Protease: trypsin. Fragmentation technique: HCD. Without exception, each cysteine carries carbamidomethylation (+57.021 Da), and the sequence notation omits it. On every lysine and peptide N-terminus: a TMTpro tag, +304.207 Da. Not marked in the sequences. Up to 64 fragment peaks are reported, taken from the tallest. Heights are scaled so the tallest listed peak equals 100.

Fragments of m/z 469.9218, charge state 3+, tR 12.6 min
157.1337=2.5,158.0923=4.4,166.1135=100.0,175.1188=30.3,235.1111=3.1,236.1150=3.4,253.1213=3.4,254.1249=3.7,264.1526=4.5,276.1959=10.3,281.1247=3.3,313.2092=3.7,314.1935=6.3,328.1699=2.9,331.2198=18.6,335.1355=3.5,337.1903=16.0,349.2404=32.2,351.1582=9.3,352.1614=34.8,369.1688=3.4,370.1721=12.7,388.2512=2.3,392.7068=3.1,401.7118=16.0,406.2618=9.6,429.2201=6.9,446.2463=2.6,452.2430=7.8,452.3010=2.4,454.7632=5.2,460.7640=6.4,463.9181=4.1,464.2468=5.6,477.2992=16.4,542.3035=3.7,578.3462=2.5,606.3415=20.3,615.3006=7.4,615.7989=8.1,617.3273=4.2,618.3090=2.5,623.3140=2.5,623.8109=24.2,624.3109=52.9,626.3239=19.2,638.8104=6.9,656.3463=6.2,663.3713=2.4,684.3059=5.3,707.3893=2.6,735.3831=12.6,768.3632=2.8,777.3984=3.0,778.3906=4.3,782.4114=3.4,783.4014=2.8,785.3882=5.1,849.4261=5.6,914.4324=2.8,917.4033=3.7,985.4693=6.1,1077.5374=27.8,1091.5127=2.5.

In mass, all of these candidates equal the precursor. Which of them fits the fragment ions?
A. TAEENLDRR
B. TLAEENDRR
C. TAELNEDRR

Chosen: A (TAEENLDRR).

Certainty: secure
Assigned peaks:
  166.11 y_2²⁺
  175.12 y_1
  1077.54 b_7
  606.34 b_3
  331.22 y_2
  477.30 b_2
  401.71 y_6²⁺
  337.19 y_5²⁺
  735.38 b_4
  406.26 b_1
  429.22 y_3-NH3
  314.19 y_2-NH3
  656.35 y_5-NH3
  985.47 y_8-NH3
  849.43 b_5
  464.25 p-NH3³⁺
  785.39 y_6-NH3
  158.09 y_1-NH3
  617.33 b_8²⁺
  463.92 p-H2O³⁺
  313.21 y_2-H2O
  542.30 y_4-NH3
  392.71 y_6-H2O²⁺
  914.43 y_7-NH3
  707.39 a_4
  446.25 y_3
  578.35 a_3